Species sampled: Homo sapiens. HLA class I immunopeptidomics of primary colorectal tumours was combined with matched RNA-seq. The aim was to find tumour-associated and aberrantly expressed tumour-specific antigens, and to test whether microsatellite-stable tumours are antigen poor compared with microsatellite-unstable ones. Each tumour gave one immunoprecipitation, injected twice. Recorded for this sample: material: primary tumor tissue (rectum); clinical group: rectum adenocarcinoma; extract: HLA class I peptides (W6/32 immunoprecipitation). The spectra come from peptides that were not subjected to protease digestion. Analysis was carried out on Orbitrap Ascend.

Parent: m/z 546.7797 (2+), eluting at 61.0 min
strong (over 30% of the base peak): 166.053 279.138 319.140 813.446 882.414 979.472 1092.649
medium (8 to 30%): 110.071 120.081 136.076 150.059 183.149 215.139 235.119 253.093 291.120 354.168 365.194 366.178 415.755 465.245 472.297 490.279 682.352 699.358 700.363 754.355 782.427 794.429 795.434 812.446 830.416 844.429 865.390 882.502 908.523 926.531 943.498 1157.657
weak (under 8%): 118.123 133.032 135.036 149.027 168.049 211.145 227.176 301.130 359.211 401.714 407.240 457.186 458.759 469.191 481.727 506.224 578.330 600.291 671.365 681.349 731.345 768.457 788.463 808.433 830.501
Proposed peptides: {"LPQYRDAVM": "95%"}
Modifications: none
Calculated mass: 1091.5434 Da
Error: +1.4 ppm
Explained intensity: 25%
Bond coverage: 5 of 8
From protein: U3 small nucleolar RNA-associated protein 25 homolog (UTP25, Q68CQ4)
Residues: 603-611
Organism: Homo sapiens
Residues whose order the peaks leave open: Y4-A7
Assigned peaks: 979.472 y8, 882.414 y7, 754.355 y6, 150.059 y1, 136.076 imm(Y), 943.498 b8, 844.429 b7, 865.390 y7-17, 183.149 a2, 481.727 y8-17^2+, 211.145 b2, 731.345 int PQYRDA